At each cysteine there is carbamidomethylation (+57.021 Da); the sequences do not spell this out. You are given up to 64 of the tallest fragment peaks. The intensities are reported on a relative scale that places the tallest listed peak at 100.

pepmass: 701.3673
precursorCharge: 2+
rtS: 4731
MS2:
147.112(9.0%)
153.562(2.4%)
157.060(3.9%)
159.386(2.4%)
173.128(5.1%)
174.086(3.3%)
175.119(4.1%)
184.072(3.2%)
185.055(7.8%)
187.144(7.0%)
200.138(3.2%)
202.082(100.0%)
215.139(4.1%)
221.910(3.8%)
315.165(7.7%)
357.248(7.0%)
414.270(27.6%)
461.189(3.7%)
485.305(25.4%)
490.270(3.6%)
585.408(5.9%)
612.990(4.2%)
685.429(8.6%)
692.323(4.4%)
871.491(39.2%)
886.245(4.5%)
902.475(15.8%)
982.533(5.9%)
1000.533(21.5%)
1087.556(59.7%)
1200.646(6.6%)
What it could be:
#1 SNISEGESIAGPLK	99%
Mass error: +3.8 ppm; Intensity explained: 81%; Cleavages seen: 9 of 13; Order not fixed by the main ion series: S1-N2, G6-E7, S8-I9, P12-L13
Fragment ions: b(2) at 202.082 | y(11) at 1087.556 | y(9) at 871.491 | y(4) at 414.270 | y(5) at 485.305 | y(10) at 1000.533 | y(1) at 147.112 | y(7) at 685.429 | b(2)-NH3 at 185.055 | b(3) at 315.165 | y(3) at 357.248 | y(12) at 1200.646 | y(10)-H2O at 982.533 | a(2) at 174.086 | b(2)-H2O at 184.072

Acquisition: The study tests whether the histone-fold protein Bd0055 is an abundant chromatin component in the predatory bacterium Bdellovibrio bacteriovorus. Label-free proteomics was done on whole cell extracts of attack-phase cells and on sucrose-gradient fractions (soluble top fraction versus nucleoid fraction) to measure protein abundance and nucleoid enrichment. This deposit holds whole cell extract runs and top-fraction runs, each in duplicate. Recorded for this sample: organism: Bdellovibrio bacteriovorus; material: cells; extract: whole cell extract; method: Q Exactive, HCD, 120 min gradient. Protease: trypsin. Precursors were fragmented using HCD.